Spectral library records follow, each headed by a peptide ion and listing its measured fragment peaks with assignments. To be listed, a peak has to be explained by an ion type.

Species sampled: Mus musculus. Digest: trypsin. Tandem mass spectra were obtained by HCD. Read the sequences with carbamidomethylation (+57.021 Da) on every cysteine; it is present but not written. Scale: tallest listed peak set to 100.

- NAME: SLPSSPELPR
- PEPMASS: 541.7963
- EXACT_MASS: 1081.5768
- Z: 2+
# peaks
157.098 / 16 int PS-CO,
167.081 / 9 int PS-H2O,
173.128 / 45 a2,
185.091 / 16 int PS,
385.260 / 12 y3,
441.739 / 25 y8^2+,
611.354 / 67 y5,
698.378 / 57 y6,
767.402 / 9 y7-H2O,
785.415 / 81 y7,
882.470 / 100 y8
//
ID confidence: confident, 99%

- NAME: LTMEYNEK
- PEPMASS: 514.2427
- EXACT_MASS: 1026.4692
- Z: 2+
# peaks
136.076 / 70 immonium Y,
147.113 / 13 y1,
187.144 / 70 a2,
215.139 / 28 b2,
258.143 / 15 y2-H2O,
276.156 / 24 y2,
373.175 / 15 y3-NH3,
390.197 / 44 y3,
553.262 / 64 y4,
664.292 / 15 y5-H2O,
682.304 / 57 y5,
813.346 / 100 y6,
914.390 / 62 y7
//
ID confidence: confident, 99%

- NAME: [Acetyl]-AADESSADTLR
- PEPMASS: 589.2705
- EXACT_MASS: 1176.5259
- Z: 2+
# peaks
175.119 / 12 y1,
185.093 / 14 b2,
187.071 / 30 int AD,
217.081 / 11 int ES,
245.077 / 15 int DE,
300.119 / 24 b3,
316.114 / 12 int ADE,
389.250 / 30 y3,
504.276 / 22 y4,
575.316 / 26 y5,
662.348 / 49 y6,
749.381 / 100 y7,
860.410 / 17 y8-H2O,
878.423 / 36 y8,
993.451 / 28 y9
//
ID confidence: confident, 99%